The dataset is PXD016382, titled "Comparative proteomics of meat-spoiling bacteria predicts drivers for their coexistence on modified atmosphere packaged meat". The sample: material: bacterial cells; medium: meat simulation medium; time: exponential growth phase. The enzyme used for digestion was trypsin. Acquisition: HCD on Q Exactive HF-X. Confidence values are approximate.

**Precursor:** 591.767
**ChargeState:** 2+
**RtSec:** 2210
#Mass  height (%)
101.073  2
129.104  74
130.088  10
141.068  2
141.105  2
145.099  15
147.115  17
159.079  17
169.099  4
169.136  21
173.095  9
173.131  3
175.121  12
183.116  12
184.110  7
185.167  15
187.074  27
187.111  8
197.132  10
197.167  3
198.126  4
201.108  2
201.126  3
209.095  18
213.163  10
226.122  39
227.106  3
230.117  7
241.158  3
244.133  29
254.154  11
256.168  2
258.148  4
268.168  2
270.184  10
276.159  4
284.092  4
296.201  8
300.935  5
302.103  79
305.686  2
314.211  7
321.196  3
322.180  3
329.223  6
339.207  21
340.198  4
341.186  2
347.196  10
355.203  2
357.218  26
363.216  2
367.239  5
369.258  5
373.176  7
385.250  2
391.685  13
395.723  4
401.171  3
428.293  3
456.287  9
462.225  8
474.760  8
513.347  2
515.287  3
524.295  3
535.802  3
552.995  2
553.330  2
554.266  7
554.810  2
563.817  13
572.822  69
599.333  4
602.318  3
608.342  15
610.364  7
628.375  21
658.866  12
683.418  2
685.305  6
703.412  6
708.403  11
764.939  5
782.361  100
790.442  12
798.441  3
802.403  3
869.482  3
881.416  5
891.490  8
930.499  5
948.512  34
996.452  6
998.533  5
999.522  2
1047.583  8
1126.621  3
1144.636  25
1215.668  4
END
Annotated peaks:
159.079,a2
175.121,y1
187.074,b2
284.092,b3-H2O
302.103,b3
373.176,a4
391.685,y6++
401.171,b4
554.266,y4
685.305,y5
782.361,y6
996.452,y8
Call: DADVPMTYDR
Certainty: 99%
Modified residues: none | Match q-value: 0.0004 | From protein: Arginine deiminase (arcA, A0AAW8RAT9)